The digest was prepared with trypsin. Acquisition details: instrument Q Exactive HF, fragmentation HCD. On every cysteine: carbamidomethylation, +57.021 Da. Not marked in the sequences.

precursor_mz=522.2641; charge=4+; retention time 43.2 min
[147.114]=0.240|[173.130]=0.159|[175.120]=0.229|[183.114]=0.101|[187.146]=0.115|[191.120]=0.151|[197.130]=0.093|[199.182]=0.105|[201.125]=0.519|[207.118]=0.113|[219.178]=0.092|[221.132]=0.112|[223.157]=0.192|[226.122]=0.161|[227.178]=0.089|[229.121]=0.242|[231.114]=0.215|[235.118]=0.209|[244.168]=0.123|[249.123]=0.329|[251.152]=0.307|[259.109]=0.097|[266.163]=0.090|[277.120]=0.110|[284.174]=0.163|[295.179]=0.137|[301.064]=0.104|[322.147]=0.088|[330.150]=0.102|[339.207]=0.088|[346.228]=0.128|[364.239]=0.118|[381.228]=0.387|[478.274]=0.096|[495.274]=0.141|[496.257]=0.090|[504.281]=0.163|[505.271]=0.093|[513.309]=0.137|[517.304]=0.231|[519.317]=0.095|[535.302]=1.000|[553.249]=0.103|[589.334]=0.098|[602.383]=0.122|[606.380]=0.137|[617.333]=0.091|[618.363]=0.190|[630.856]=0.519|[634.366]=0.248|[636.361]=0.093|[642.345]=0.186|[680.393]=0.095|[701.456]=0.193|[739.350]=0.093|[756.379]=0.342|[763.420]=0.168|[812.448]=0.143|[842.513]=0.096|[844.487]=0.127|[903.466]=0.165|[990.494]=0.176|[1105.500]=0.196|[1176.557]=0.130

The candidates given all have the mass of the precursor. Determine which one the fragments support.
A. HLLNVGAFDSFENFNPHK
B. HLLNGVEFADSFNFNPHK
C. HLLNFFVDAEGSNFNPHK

Answer: B
The counts of b and y ions that match are 11 for A, 17 for B and 10 for C.

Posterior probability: 99%
Annotated peaks:
y1: 147.114
y3++: 191.120
internal LL-CO: 199.182
internal VE-CO: 201.125
a2: 223.157
internal LL: 227.178
internal VE: 229.121
internal EF-CO: 249.123
b2: 251.152
internal EF-H2O: 259.109
y2-H2O: 266.163
internal EF: 277.120
y2: 284.174
b3-H2O: 346.228
b3: 364.239
y3: 381.228
b4: 478.274
y4: 495.274
b5: 535.302
y9++: 553.249
a6: 606.380
b6-NH3: 617.333
b6: 634.366
y5: 642.345
y6-NH3: 739.350
y6: 756.379
b7: 763.420
y7: 903.466
y8: 990.494
y9: 1105.500
y10: 1176.557